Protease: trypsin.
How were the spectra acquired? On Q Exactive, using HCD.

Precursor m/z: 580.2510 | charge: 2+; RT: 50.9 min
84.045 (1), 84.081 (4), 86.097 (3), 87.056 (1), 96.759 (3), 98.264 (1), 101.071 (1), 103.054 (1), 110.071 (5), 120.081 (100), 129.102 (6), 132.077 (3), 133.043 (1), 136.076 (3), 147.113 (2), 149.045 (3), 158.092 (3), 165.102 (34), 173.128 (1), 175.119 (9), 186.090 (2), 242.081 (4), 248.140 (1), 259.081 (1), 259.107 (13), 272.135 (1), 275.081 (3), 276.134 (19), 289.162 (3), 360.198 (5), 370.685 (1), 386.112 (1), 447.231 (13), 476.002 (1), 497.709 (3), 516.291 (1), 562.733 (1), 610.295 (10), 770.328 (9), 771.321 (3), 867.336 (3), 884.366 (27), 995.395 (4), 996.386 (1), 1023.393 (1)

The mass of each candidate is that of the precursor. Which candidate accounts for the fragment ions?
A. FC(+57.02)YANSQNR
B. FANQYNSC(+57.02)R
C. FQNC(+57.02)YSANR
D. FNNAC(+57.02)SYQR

C

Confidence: 99%
Annotated peaks: Imm-Q-NH3 = 84.045; Imm-N = 87.056; Imm-Q = 101.071; Imm-F = 120.081; Imm-C(cam) = 133.043; Imm-Y = 136.076; y1-NH3 = 158.092; y1 = 175.119; a2 = 248.140; b2-NH3 = 259.107; y2-NH3 = 272.135; internal NC(+57.02) = 275.081; b2 = 276.134; y2 = 289.162; y3 = 360.198; y4 = 447.231; y8-H2O++ = 497.709; y5 = 610.295; y6 = 770.328; y7-NH3 = 867.336; y7 = 884.366; y8-NH3 = 995.395